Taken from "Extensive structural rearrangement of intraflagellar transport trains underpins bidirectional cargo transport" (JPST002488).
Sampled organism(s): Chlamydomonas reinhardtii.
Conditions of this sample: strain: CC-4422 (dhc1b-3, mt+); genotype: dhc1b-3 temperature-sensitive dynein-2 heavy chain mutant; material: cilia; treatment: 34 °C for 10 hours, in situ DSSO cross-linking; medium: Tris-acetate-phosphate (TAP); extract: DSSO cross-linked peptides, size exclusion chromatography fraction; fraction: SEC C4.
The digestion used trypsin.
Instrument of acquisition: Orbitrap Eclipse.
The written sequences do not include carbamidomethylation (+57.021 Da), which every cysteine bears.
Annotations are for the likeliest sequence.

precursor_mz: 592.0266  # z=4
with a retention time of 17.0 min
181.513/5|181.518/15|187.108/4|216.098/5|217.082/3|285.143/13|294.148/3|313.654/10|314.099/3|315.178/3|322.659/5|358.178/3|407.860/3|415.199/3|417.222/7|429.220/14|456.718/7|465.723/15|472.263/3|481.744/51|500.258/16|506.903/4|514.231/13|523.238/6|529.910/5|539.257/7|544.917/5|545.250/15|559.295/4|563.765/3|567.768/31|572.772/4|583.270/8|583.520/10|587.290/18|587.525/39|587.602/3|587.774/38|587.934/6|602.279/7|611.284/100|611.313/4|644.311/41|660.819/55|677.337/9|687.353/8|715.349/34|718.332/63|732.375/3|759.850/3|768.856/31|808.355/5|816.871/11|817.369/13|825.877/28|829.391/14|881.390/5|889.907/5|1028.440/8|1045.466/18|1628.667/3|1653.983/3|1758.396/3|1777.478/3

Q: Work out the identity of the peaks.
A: y7 = 677.337 | y8²⁺ = 417.222 | y9²⁺ = 481.744 | y10²⁺ = 539.257 | y11²⁺ = 567.768 | y12²⁺ = 611.284 | y12³⁺ = 407.860 | y13²⁺ = 660.819 | y14²⁺ = 718.332 | y15²⁺ = 768.856 | y16²⁺ = 825.877 | y18²⁺ = 889.907 | b3 = 315.178 | b4 = 429.220 | b5 = 500.258 | b6 = 587.290 | b6²⁺ = 294.148 | b7 = 644.311 | b7²⁺ = 322.659 | b8 = 715.349 | b8²⁺ = 358.178 | b9 = 829.391 | b9²⁺ = 415.199 | b10²⁺ = 465.723 | b11 = 1045.466 | b11²⁺ = 523.238 | b12²⁺ = 572.772 | y12-H2O²⁺ = 602.279 | y15-H2O²⁺ = 759.850 | y16-H2O²⁺ = 816.871 | y16-NH3²⁺ = 817.369 | y18-NH3²⁺ = 881.390 | b6-H2O²⁺ = 285.143 | b7-H2O²⁺ = 313.654 | b10-H2O²⁺ = 456.718 | b11-NH3 = 1028.440 | b11-H2O²⁺ = 514.231 | b12-H2O²⁺ = 563.765 | a5 = 472.263 | a6 = 559.295 | a8 = 687.353 | precursor-H2O⁴⁺ = 587.525 | precursor-NH3⁴⁺ = 587.774 | internal VS = 187.108 | internal NT = 216.098 | internal TD = 217.082

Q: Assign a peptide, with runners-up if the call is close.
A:
1. RASNASGANTDVSGDERPFGGGSR (prob. 99%)

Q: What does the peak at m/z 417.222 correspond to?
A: The peak at m/z 417.222 is y8²⁺: the last 8 residues (RPFGGGSR), charge 2+.

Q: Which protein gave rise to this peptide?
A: Uncharacterized protein (CHLRE_06g272350v5, A0A2K3DNE6), residues 124 to 147.

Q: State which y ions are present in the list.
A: y7, y8, y9, y10, y11, y12, y13, y14, y15, y16 and y18.

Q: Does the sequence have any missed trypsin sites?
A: The number of missed sites is 1: after R1.